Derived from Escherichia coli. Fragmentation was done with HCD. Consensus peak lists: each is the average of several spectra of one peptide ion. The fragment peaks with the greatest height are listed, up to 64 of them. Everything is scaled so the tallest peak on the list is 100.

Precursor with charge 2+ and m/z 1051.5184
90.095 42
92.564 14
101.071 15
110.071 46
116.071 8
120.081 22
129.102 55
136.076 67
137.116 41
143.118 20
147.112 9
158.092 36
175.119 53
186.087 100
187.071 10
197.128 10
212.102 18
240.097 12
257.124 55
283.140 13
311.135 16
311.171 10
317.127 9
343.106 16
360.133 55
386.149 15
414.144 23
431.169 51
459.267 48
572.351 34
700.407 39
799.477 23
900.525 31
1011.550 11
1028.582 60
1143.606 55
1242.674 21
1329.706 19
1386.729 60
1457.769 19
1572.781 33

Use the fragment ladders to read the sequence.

Taking the precursor at m/z 1051.5184 with its charge of 2+, we get a neutral mass of 2101.022 Da.

From a start of water plus a proton (19.018), the y ions read from the C-terminal end:
y1 175.119: +156.101 = R
y? 459.267: +284.148 = tentatively Q + R, order unknown
y? 572.351: +113.084 = L/I
y? 700.407: +128.056 = Q
y? 799.477: +99.070 = V
y? 900.525: +101.048 = T
y? 1028.582: +128.057 = Q
y? 1143.606: +115.024 = D
y? 1242.674: +99.068 = V
y? 1329.706: +87.032 = S
y? 1386.729: +57.023 = G
y? 1457.769: +71.040 = A
y? 1572.781: +115.012 = D
MH+ - last y ion: 529.25 = an unassigned stretch

The b ions, taken from the N-terminus, build up from a proton (1.007):
b2 186.087: +185.080 = tentatively A + N, or G + Q, order unknown
b3 257.124: +71.037 = A
b4 360.133: +103.009 = C
b5 431.169: +71.036 = A

b 431.169 plus y 1572.781 differs from the neutral mass plus two protons by 99.09 = V

So far the sequence reads {185.080}ACAVDAGSVDQTVQL{284.148}R, with masses in place of the unread parts. L = Leu or Ile.

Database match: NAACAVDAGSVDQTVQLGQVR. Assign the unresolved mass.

- NA: calculated 185.080, observed 185.080
- GQV: calculated 284.148, observed 284.148
Calculated mass 2101.022 Da; observed 2101.022 Da.

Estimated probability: 99%
Fragment ions: immonium Q = 101.071, a2 = 158.092, y1 = 175.119, b2 = 186.087, DA internal = 187.071, b3-NH3 = 240.097, b3 = 257.124, AACA internal = 317.127, b4-NH3 = 343.106, b4 = 360.133, b5-NH3 = 414.144, b5 = 431.169, y4 = 459.267, y5 = 572.351, y6 = 700.407, y7 = 799.477, y8 = 900.525, y9-NH3 = 1011.550, y9 = 1028.582, y10 = 1143.606, y11 = 1242.674, y12 = 1329.706, y13 = 1386.729, y14 = 1457.769, y15 = 1572.781